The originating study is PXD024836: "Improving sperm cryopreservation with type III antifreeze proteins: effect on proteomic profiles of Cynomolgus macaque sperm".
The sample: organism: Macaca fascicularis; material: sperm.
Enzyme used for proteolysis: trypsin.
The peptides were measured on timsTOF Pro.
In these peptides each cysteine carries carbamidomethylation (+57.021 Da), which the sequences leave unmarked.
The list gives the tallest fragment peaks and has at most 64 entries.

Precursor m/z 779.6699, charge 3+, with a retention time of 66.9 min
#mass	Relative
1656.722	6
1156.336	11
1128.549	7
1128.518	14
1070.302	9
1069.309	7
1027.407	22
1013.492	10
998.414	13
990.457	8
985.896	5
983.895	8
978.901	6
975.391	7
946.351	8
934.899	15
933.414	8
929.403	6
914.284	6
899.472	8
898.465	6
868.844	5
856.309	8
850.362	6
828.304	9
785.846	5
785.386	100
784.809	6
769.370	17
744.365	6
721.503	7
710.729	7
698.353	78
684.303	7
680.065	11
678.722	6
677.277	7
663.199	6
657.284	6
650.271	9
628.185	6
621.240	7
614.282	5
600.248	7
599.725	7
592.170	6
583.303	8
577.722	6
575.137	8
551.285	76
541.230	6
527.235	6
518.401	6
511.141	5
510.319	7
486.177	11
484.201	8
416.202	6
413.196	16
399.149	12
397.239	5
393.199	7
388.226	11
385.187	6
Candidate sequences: {"AVISPDGECS[Phospho]IDDLSFYVNR": "95%"}
Formula: C97H150N25O38PS
Monoisotopic mass: 2336.0032 Da
Error: -6.6 ppm
Explained intensity: 61%
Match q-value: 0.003
Order not fixed by the main ion series: A1-I3, P5-D6, G7-E8, S10-I11, V18-R20
Marked peaks:
785.386,y6
698.353,y5
551.285,y4
1027.407,y17²⁺
769.370,b8
413.196,internal-ISPD
934.899,y16-H3PO4²⁺
1128.518,y9
998.414,b10-H3PO4
399.149,internal-PDGE
388.226,y3
1013.492,y8
983.895,y16²⁺
583.303,b6
975.391,y16-NH3²⁺
393.199,y6²⁺
784.809,y12²⁺
1656.722,y14-H3PO4
929.403,b9
898.465,y7
397.239,internal-VISP
868.844,y14-H2O²⁺
511.141,internal-S[Phospho]IDD